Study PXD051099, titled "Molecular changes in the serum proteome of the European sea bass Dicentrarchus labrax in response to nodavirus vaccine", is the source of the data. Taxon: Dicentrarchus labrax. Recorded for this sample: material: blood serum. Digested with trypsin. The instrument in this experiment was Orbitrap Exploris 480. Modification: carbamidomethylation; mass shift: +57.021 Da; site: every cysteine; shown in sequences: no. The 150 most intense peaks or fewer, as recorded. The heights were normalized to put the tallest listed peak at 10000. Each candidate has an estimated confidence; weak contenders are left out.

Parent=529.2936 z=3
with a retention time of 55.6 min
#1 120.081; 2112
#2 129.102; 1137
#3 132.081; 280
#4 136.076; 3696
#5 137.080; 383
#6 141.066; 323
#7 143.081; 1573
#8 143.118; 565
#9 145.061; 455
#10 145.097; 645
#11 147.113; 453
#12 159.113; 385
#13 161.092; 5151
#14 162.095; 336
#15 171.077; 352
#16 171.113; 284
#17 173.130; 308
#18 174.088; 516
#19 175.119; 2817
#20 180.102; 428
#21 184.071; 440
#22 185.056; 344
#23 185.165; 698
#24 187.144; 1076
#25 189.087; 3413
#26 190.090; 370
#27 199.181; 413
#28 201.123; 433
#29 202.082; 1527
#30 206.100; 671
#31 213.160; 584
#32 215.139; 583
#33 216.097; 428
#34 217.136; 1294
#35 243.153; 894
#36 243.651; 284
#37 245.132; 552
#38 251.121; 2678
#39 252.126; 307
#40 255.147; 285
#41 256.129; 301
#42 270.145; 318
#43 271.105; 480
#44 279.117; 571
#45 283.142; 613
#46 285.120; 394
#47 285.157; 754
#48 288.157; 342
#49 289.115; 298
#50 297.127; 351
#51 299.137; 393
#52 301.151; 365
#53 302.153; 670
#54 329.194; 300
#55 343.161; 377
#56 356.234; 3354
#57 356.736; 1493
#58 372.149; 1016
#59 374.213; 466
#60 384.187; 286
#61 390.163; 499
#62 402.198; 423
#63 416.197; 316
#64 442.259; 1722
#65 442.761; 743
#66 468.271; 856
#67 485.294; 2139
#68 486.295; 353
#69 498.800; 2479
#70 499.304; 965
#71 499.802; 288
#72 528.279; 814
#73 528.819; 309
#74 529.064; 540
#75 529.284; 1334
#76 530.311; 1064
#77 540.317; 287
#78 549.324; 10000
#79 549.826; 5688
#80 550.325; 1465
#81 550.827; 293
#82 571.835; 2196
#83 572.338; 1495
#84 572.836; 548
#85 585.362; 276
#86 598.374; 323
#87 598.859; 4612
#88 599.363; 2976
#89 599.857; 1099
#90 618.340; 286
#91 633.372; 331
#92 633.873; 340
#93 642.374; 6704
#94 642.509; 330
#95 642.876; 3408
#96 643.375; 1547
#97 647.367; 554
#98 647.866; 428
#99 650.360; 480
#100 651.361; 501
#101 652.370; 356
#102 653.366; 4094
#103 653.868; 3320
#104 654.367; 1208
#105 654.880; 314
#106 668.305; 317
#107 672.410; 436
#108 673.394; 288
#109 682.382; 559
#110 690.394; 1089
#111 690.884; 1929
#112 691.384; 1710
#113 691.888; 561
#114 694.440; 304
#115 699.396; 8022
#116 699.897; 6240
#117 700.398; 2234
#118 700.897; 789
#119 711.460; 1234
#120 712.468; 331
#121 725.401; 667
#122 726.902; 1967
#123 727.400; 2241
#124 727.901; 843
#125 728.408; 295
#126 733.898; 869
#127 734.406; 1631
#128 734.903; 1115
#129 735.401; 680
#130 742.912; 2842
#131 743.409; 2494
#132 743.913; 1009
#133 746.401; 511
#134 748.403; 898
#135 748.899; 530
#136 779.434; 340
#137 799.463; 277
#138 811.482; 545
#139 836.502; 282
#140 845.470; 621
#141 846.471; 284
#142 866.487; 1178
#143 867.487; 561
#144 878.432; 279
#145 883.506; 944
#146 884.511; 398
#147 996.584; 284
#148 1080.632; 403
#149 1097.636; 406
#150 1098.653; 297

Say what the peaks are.
mz,ion
175.119,y1 +R
485.294,y4 +PGR
243.153,y4++
598.374,y5 +L
711.460,y6 +L
356.234,y6++
883.506,y8 +GD
442.259,y8++
498.800,y9++ +I
1097.636,y10 +T
549.324,y10++
598.859,y11++ +V
642.374,y12++ +S
699.396,y13++ +N
742.912,y14++ +S
189.087,b2 +TS
390.163,b4 +NS
468.271,y4-NH3
694.440,y6-NH3
866.487,y8-NH3
540.317,y10-H2O++
633.372,y12-H2O++
690.394,y13-H2O++
690.884,y13-NH3++
171.077,b2-H2O
285.120,b3-H2O
372.149,b4-H2O
161.092,a2
143.118,IG-CO internal
171.113,IG internal
173.130,VT-CO internal
174.088,SN-CO internal
184.071,SN-H2O internal
187.144,TI-CO internal
201.123,VT internal
202.082,SN internal
215.139,TI internal
270.145,SVT-H2O internal
271.105,SNS-H2O internal
283.142,NSV-H2O internal
288.157,SVT internal
289.115,SNS internal
301.151,NSV internal
402.198,NSVT internal
162.095,a2 isotope
190.090,b2 isotope
356.736,y6++ isotope
442.761,y8++ isotope
486.295,y4 isotope
499.304,y9++ isotope
499.802,y9++ 2nd isotope
549.826,y10++ isotope
550.325,y10++ 2nd isotope
550.827,y10++ 3rd isotope
599.363,y11++ isotope
633.873,y12-H2O++ isotope
642.876,y12++ isotope
643.375,y12++ 2nd isotope
691.384,y13-NH3++ isotope
691.888,y13-NH3++ 2nd isotope
699.897,y13++ isotope
700.398,y13++ 2nd isotope
700.897,y13++ 3rd isotope
712.468,y6 isotope
743.409,y14++ isotope
743.913,y14++ 2nd isotope
867.487,y8-NH3 isotope
884.511,y8 isotope

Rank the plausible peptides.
{"TSNSVTIGDLLPGRR": "99%"}

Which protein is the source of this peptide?
Fibronectin (fn1b, A0A8C4NUH6), residues 769 to 783.